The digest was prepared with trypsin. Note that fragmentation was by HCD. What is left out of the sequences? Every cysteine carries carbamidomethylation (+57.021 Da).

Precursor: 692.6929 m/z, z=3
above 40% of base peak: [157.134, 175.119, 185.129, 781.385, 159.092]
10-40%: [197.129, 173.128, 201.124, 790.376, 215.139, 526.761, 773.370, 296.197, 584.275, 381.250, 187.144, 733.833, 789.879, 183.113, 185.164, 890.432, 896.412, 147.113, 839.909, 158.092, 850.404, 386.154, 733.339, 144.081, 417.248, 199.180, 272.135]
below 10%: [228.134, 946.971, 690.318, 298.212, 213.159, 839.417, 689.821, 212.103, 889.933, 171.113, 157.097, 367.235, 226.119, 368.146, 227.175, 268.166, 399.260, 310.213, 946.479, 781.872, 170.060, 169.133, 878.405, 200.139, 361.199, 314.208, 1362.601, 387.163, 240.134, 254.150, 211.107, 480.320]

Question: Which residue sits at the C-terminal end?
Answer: Arginine, symbol R.

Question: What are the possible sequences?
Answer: AILTVLSPNDRNSYDLER
Conf.: confident, 99%

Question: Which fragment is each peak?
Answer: a2 (157.13) | y1-NH3 (158.09) | int(TV-CO) (173.13) | y1 (175.12) | int(TV-H2O) (183.11) | b2 (185.13) | int(VL-CO) (185.16) | int(LT-CO) (187.14) | int(LT-H2O) (197.13) | int(IL-CO) (199.18) | int(TV) (201.12) | int(PN) (212.10) | int(VL) (213.16) | int(LT) (215.14) | int(IL) (227.18) | int(DR) (272.14) | int(LTV-H2O) (296.20) | b3 (298.21) | int(LTV) (314.21) | b4-H2O (381.25) | b4 (399.26) | y3 (417.25) | b5-H2O (480.32) | y8++ (526.76) | y9++ (584.28) | y11++ (689.82) | y11++ iso1 (690.32) | y12++ (733.34) | y13++ (789.88) | y13++ iso1 (790.38) | y14++ (839.42) | y7-H2O (878.41) | y15++ (889.93) | y15++ iso1 (890.43) | y7 (896.41) | y16++ (946.48)

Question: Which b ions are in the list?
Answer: b2, b3 and b4.

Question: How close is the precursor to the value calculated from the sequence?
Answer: The m/z should be 692.6955 in theory, so the error is -3.8 ppm.

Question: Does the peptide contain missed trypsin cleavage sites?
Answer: Yes: after R11 (1 in all).

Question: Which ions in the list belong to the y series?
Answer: y1, y3, y7, y8, y9, y11, y12, y13, y14, y15 and y16.